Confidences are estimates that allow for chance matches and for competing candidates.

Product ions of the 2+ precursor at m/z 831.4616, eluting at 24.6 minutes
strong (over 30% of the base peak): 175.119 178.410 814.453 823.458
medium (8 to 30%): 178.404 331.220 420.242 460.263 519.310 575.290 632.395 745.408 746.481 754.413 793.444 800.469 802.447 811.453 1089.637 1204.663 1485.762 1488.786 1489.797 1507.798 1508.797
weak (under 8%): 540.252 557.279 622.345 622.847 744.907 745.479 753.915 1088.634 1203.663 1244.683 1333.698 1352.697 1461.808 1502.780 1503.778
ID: [TMTpro]-DVLLQVDDERR
Certainty: 99%
Mods: a TMTpro tag on the N-terminus
Elemental formula: C64[13C]7H121N19[15N]2O24
Theoretical neutral mass: 1660.9069 Da
Explained intensity: 20%
Cleavages seen: 8 of 10
Source protein: Myosin-9 (MYH9, P35579)
Residues: 1846-1856
Protein's organism: Homo sapiens
Residues whose order the peaks leave open: Q5-D7
Peaks accounted for: 175.119 = y1, 331.220 = y2, 420.242 = b1, 460.263 = y3, 519.310 = b2, 557.279 = y4-H2O, 575.290 = y4, 632.395 = b3, 745.479 = b4

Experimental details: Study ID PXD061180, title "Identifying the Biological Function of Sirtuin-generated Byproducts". The sample derives from Homo sapiens. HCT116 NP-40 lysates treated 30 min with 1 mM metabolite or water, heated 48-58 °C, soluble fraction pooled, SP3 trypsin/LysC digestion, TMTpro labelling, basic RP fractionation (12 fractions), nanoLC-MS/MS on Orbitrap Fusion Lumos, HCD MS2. Sample details: strain: HCT116; material: cell lysate; extract: soluble fraction after 48-58 °C heat gradient; multiplexed treatments: water control, O-acetyl-ADP-ribose, ADP-ribose, nicotinamide, NAD, AMP (1 mM each). The protease used was trypsin. Run on Orbitrap Fusion Lumos, fragmented with HCD.